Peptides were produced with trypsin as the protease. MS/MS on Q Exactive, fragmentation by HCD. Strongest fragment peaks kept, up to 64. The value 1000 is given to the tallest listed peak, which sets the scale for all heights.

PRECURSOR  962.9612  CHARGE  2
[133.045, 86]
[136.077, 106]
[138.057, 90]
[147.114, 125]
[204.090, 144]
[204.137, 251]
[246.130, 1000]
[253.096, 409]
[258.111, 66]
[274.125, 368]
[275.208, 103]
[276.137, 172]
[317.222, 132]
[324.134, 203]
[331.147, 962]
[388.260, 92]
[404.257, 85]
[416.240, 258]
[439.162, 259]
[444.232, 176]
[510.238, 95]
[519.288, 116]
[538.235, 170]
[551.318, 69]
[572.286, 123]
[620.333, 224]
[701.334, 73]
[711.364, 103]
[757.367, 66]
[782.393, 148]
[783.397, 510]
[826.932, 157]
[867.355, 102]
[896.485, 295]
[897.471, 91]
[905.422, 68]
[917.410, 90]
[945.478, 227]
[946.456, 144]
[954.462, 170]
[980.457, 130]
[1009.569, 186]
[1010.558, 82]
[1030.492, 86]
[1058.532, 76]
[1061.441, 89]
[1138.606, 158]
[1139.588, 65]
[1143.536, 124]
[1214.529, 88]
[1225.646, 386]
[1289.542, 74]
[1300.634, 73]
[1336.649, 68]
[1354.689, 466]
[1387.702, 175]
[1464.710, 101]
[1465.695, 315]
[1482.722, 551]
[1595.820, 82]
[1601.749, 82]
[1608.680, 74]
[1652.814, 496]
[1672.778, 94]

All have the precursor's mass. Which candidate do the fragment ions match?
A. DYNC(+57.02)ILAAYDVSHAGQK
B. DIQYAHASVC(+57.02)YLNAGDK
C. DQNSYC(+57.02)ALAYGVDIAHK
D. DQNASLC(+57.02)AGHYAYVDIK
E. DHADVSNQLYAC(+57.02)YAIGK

E, that is, DHADVSNQLYAC(+57.02)YAIGK.

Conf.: very strong, 99%
What each peak is: 147.114 (y1); 204.137 (y2); 317.222 (y3); 388.260 (y4); 551.318 (y5); 711.364 (y6); 782.393 (y7); 1058.532 (y9); 1300.634 (y11); 1387.702 (y12); 1601.749 (y14); 1672.778 (y15); 905.422 (y16++); 253.096 (b2); 324.134 (b3); 439.162 (b4); 538.235 (b5); 867.355 (b8); 980.457 (b9); 1143.536 (b10); 1214.529 (b11); 1608.680 (b14); 510.238 (a5); 133.045 (imm(C(cam))); 136.077 (imm(Y))